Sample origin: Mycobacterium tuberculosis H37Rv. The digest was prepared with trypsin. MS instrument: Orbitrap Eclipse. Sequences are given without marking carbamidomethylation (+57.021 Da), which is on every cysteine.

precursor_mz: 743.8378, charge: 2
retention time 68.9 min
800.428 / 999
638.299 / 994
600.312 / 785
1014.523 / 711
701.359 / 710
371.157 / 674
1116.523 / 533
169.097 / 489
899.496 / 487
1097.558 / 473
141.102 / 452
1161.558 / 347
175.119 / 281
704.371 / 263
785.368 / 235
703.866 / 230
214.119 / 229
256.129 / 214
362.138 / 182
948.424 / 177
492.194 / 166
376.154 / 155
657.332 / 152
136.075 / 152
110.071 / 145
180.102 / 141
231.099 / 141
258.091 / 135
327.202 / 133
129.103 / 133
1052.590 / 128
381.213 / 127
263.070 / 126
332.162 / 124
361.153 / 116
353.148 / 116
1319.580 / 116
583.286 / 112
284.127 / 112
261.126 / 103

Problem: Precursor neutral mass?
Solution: That works out to 1485.661 Da: (m/z − 1.00728) × 2.

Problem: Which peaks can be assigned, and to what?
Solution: 129.103 -> y_1-H2O, 136.075 -> immonium Y, 141.102 -> a_2, 169.097 -> b_2, 256.129 -> b_3, 284.127 -> internal DPA, 332.162 -> internal PAY, 353.148 -> b_4-H2O, 371.157 -> b_4, 381.213 -> y_3, 492.194 -> internal PCYA, 638.299 -> y_5, 785.368 -> y_6, 948.424 -> y_7, 1116.523 -> y_9

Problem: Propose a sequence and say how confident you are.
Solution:
1) PASDPAYFPCYAK (prob. 99%)

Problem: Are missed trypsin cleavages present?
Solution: Zero.

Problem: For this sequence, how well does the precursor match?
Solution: The error is +0.8 ppm relative to the theoretical m/z of 743.8372.

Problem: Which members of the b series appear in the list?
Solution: b2, b3 and b4.